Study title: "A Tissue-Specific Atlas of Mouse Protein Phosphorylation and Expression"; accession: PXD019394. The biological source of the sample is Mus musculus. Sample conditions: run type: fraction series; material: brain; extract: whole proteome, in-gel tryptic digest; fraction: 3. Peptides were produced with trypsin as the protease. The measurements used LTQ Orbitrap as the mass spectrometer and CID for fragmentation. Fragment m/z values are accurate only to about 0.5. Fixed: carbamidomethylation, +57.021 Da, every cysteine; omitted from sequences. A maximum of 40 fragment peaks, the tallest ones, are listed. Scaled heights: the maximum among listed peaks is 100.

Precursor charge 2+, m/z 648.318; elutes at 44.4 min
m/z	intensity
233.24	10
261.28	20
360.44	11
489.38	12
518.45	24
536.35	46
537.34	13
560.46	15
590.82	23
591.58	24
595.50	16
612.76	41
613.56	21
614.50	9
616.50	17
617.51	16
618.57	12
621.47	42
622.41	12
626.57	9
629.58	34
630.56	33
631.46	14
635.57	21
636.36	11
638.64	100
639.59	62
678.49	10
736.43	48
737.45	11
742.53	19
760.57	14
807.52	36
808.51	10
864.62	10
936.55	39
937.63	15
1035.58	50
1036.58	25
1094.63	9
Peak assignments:
- 536.35: y5
- 736.43: y7 +SL
- 807.52: y8 +A
- 936.55: y9 +E
- 1035.58: y10 +V
- 261.28: b2 +IF
- 360.44: b3 +V
- 489.38: b4 +E
- 560.46: b5 +A
- 760.57: b7 +SL
- 742.53: b7-H2O
- 233.24: a2
- 518.45: y10 2+ or y5-H2O
- 537.34: y5 isotope
- 737.45: y7 isotope
- 808.51: y8 isotope
- 937.63: y9 isotope
- 1036.58: y10 isotope
Possible sequences:
1. IFVEASLN(deam)GGCK	0.95
Molecular formula: C56H90N14O19S
Intensity explained: 43%
Cleavages seen: 5 of 11
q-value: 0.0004
Species: Mus musculus
Precursor neutral mass: 1294.621 Da